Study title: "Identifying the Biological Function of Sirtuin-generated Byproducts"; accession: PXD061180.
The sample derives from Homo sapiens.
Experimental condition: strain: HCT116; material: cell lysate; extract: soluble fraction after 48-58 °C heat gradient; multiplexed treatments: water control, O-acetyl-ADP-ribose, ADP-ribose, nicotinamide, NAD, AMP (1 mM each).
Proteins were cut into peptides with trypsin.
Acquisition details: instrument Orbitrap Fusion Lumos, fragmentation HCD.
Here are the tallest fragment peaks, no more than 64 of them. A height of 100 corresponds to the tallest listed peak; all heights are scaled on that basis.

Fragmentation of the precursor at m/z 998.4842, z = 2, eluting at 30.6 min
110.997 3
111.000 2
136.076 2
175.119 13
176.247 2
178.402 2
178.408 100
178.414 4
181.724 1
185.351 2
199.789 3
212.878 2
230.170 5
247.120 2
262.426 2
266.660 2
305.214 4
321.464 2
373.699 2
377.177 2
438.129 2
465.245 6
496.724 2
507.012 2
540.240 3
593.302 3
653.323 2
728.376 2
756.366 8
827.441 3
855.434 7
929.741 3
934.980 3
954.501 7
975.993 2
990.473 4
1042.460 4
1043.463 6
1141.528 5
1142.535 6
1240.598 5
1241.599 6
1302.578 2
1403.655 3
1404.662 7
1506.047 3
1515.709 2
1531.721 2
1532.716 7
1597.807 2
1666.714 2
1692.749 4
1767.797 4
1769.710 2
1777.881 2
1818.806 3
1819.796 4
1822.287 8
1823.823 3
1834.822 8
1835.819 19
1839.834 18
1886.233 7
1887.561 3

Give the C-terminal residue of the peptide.
R = arginine.

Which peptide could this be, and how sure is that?
[+304.2071]-C[+57.0215]QYVVTC[+57.0215]AGLYSDR (high, 99%)

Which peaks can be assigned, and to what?
- immonium Y, 136.076
- y1, 175.119
- whole tag, 305.214
- y3, 377.177
- b1, 465.245
- y4, 540.240
- b2, 593.302
- y5, 653.323
- a3, 728.376
- b3, 756.366
- a4, 827.441
- b4, 855.434
- b5, 954.501
- y9, 1042.460
- y10, 1141.528
- y10 iso1, 1142.535
- y11, 1240.598
- y11 iso1, 1241.599
- y12, 1403.655
- y13, 1531.721

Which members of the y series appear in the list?
y1, y3, y4, y5, y9, y10, y11, y12 and y13.

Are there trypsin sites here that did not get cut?
No site was missed.

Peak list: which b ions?
b1, b2, b3, b4 and b5.

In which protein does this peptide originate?
L-2-hydroxyglutarate dehydrogenase, mitochondrial (L2HGDH, Q9H9P8), residues 252 to 265.